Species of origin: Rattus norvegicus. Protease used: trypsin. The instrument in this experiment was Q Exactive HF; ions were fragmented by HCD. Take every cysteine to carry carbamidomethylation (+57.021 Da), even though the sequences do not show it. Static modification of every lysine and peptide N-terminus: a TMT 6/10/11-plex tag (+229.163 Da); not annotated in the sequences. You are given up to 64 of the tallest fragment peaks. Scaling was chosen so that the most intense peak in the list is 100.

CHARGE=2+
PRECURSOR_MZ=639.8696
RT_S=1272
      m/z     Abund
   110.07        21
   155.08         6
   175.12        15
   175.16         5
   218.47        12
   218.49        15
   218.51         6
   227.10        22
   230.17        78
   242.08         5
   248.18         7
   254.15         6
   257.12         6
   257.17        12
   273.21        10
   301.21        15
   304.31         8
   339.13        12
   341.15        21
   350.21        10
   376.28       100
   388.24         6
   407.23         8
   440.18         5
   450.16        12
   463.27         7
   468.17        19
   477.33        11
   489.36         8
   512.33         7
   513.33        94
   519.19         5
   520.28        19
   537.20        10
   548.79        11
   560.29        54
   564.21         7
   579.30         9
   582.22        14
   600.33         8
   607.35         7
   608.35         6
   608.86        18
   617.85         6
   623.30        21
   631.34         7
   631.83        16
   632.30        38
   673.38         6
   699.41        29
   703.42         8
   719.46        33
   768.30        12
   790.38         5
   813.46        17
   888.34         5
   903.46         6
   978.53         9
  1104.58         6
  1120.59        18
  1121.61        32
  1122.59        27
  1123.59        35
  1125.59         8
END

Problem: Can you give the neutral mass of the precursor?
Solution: The neutral mass is 1277.725 Da, from (m/z − 1.00728) × 2.

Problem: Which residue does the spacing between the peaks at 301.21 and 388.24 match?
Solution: Gap 87.03: serine (S), residue mass 87.03.

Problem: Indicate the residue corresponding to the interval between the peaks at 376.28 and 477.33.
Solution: The residue matching the gap of 101.05 is threonine (T), residue mass 101.05.

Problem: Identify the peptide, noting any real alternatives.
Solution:
1. ASGN(+0.98)LETK	probable
2. ASGN(+0.98)IETK	outside chance
These differ only by I and L, which have the same mass.

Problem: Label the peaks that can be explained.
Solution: 376.28: y1; 230.17: intact tag; 560.29: b4; 719.46: y4; 301.21: b1; 477.33: y2; 273.21: a1; 978.53: y7; 673.38: b5; 388.24: b2; 903.46: b7